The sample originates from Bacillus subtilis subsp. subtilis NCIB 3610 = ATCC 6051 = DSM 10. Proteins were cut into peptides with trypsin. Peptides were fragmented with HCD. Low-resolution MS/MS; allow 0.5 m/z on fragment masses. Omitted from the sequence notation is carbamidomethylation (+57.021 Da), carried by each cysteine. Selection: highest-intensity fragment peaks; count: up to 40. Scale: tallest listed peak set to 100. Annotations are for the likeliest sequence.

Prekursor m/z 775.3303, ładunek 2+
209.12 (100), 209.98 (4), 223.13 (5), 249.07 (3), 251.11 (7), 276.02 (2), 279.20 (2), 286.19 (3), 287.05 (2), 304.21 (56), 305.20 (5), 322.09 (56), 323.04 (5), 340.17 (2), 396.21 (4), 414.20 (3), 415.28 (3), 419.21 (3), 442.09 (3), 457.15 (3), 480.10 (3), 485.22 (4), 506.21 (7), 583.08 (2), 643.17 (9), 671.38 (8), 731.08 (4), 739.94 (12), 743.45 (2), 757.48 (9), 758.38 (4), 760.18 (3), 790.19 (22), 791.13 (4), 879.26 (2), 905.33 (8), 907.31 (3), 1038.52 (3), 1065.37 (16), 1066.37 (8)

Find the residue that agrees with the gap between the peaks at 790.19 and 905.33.
The gap is 115.14, which matches aspartate (D), residue mass 115.03.

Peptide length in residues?
Length: 12 residues.

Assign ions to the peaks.
b2 = 209.12; y2-H2O = 286.19; y2 = 304.21; b3 = 322.09; y3 = 419.21; a4 = 457.15; b4 = 485.22; y4 = 506.21; y5 = 643.17; y10^2+ = 671.38; y11^2+ = 739.94; b6 = 760.18; y6 = 790.19; y6 isotope = 791.13; y7 = 905.33; b7 = 907.31; y8 = 1065.37; y8 isotope = 1066.37

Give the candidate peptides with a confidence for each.
  AHLYCDFHSDER (confidence 0.99)